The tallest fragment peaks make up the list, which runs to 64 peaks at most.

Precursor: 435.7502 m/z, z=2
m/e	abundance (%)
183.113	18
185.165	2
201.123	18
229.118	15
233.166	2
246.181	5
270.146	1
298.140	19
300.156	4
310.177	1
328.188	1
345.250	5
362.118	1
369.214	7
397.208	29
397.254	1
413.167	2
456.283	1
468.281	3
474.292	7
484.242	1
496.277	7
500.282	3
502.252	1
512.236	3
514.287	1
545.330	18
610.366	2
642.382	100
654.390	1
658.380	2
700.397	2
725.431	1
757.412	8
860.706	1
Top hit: LDPAEVVK (very high)
Mods: none
Elemental formula: C39H67N9O13
Precursor error: +0.0 ppm
Explained intensity: 84%
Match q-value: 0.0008
From protein: eIF-2-alpha kinase activator GCN1 (GCN1, P33892)
Organism: Saccharomyces cerevisiae
Measured neutral mass: 869.486 Da
Annotation:
mz,ion
201.123,a2
229.118,b2
246.181,y2
298.140,internal PAE
300.156,internal AEV
310.177,internal EVV-H2O
328.188,internal EVV
345.250,y3
369.214,a4
397.208,b4
413.167,internal DPAE
456.283,y4-H2O
474.292,y4
496.277,internal PAEVV
545.330,y5
642.382,y6
757.412,y7

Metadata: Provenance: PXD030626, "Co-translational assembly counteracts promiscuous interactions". Sample origin: Saccharomyces cerevisiae. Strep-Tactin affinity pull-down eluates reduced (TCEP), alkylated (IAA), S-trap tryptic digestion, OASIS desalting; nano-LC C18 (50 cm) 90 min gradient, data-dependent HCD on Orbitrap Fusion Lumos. Recorded for this sample: material: affinity pull-down eluate. Protein cleavage by trypsin. Recorded on Orbitrap Fusion Lumos. Charge deconvolution was applied to those fragments whose charge was readable.